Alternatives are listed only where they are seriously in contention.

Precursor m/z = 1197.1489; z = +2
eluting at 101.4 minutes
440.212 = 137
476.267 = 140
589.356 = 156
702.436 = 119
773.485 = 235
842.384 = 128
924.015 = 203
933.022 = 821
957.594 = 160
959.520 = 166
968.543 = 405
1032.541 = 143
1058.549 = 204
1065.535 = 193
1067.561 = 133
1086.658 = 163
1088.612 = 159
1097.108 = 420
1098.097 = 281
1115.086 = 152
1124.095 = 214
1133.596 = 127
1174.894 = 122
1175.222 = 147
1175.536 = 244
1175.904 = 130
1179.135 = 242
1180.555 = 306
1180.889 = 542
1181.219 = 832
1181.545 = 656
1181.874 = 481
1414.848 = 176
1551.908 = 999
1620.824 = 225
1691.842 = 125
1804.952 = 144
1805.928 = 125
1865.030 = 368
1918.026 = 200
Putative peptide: AQ(deam)ASVAPTDHSLKEAIALIQ(deam)SLK
ID confidence: 98%
Modifications: deamidation on Q2 and deamidation on Q20
Molecular formula: C105H177N27O36
Monoisotopic mass: 2392.2850 Da
Error: -0.7 ppm
Share of listed intensity explained: 58%
Cleavages seen: 13 of 22
Neutral mass: 2392.283 Da
Order taken from the database: A1-Q2, A3-V5, P7-D9, S11-K13, A15-I16, Q20-S21
Peak labels: b5-H2O at 440.212, y4 at 476.267, y5 at 589.356, y6 at 702.436, y7 at 773.485, b9 at 842.384, y17-H2O^2 at 924.015, y17^2 at 933.022, y9 at 957.594, b19^2 at 959.520, y18^2 at 968.543, b21-H2O^2 at 1058.549, b21^2 at 1067.561, y10 at 1086.658, y21-NH3^2 at 1088.612, y21^2 at 1097.108, b22-H2O^2 at 1115.086, b22^2 at 1124.095, y13 at 1414.848, y14 at 1551.908, b16 at 1620.824, b17 at 1691.842, b18 at 1804.952, y17 at 1865.030, b19 at 1918.026

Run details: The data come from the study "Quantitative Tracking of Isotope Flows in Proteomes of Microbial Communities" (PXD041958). The sample: organism: acid mine drainage microbial community; material: biofilm; time: time point 0; setting: laboratory bioreactor, 40 °C, aerobic. Digestion protease: trypsin. MS2 spectra: CID, acquired on LTQ Orbitrap Velos.